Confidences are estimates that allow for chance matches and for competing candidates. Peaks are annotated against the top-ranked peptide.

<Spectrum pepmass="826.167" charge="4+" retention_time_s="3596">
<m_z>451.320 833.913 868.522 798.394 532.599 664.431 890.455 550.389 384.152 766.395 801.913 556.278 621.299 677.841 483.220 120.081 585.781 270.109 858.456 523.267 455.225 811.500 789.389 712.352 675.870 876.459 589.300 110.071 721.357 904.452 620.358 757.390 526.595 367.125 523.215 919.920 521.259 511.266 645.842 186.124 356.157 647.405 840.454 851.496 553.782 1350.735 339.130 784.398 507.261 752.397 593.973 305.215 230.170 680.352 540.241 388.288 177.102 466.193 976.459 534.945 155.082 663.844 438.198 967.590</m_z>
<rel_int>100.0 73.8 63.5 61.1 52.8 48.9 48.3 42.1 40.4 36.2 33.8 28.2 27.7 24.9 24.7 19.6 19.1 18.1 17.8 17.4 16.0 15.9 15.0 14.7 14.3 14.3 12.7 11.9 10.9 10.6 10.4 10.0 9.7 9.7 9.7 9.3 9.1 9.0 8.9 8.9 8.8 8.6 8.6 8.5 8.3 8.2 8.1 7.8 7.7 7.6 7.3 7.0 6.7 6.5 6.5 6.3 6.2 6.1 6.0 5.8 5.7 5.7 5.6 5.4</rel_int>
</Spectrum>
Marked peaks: {"120.08": "immonium F", "305.22": "cleaved tag", "451.32": "y1", "507.26": "y6-H2O²⁺"}
Peptide: YDDFIFVLDIISRLM(+15.99)QVGEEFC(+57.02)GSK(+304.21) - 60% / (+304.21)-LM(+15.99)YEHNLQRTAC(+57.02)NMTYGSFGGVK(+304.21) - 15% / something unlisted - 25%
Another sequence also explains some of the peaks.

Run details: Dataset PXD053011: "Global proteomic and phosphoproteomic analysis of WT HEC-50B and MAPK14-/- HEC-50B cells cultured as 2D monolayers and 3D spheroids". The sample comes from Homo sapiens. Sample details: strain: HEC-50B; material: cells; time: 12 days culture; extract: phosphopeptides (Fe-NTA enrichment); mixed conditions: wild type and MAPK14 knockout, 2D monolayer and 3D spheroid; fraction: 3. Proteolysis: trypsin. Instrument = Orbitrap Exploris 480; fragmentation = HCD.